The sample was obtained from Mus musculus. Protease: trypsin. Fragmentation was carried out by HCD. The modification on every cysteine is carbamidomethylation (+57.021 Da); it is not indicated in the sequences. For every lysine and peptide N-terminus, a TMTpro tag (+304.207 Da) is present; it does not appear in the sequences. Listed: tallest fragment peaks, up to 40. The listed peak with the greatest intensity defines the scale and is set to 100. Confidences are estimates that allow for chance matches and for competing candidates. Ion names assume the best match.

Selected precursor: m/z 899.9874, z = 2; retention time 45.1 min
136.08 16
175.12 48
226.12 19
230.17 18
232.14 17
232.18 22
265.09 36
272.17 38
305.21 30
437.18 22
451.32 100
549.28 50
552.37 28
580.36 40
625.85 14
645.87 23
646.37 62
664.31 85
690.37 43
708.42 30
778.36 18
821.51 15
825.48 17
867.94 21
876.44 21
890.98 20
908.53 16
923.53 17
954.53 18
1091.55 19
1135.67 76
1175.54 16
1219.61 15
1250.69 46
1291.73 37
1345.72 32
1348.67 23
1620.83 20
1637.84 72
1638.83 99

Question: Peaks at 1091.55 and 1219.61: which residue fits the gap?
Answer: The spacing of 128.06 matches glutamine (Q), whose residue mass is 128.06.

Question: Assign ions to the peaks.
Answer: y1 +K at 451.32; y2 +E at 580.36; y3 +Q at 708.42; y4 +L at 821.51; y5 +S at 908.53; y7 +NL at 1135.67; y8 +N(+0.98) at 1250.69; y8^2 at 625.85; b2 +ED at 549.28; b3 +N(+0.98) at 664.31; b4 +N at 778.36; b7 +LSL at 1091.55; b8 +Q at 1219.61; b9 +E at 1348.67; parent-H2O^2 at 890.98; whole tag at 305.21

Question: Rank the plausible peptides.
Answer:
* EDN(+0.98)NLSLQEK [0.99]

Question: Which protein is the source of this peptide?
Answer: Ras GTPase-activating-like protein IQGAP1 (Iqgap1, Q9JKF1), residues 1446 to 1455.

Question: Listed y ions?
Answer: y1, y2, y3, y4, y5, y7 and y8.